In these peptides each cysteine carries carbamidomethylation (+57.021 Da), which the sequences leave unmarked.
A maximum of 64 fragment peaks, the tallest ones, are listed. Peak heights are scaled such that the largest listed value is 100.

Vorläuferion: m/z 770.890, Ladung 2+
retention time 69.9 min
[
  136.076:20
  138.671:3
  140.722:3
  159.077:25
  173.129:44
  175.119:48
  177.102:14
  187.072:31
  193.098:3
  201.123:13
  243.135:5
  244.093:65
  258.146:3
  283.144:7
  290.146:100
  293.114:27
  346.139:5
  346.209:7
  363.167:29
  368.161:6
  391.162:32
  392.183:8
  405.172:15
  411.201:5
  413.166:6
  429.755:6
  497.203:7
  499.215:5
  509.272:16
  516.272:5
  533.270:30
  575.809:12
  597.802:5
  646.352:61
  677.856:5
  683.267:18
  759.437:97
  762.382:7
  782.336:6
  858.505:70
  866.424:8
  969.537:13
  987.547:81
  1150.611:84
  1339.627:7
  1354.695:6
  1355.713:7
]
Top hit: DAGFYEVILKDDR
Estimated probability: 0.90
Runners-up: n/a
Modified residues: none | Formula: C69H105N17O23 | Calculated mass: 1539.7569 Da | Matched intensity: 84% | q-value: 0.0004 | Taxon: Mus musculus | Stretches of unproven order: D1-A2
Annotated peaks: y_2 (290.146), y_6 (759.437), y_9 (1150.611), y_8 (987.547), y_7 (858.505), b_3 (244.093), y_5 (646.352), y_1 (175.119), b_4 (391.162), b_2 (187.072), y_4 (533.270), a_4 (363.167), internal YE (293.114), a_2 (159.077), immonium Y (136.076), b_6 (683.267), y_3 (405.172), y_8-H2O (969.537), y_9(2+) (575.809), internal YEV (392.183), internal GFYE (497.203), y_11 (1354.695), y_7(2+) (429.755), b_7 (782.336), internal GFY (368.161), y_11(2+) (677.856)

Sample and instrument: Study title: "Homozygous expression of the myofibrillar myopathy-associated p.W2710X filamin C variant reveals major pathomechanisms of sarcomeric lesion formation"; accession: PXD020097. Organism(s): Mus musculus. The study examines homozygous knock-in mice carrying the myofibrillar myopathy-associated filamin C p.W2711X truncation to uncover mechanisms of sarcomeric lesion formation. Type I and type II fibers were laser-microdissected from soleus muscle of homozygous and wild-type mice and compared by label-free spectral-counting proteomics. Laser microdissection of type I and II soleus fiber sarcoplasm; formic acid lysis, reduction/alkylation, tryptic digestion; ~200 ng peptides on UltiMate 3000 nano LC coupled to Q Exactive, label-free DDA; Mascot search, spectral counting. Recorded for this sample: material: soleus muscle fiber sarcoplasm, laser-microdissected; extract: tryptic digest. Proteins were proteolysed with trypsin. Acquisition instrument: Q Exactive.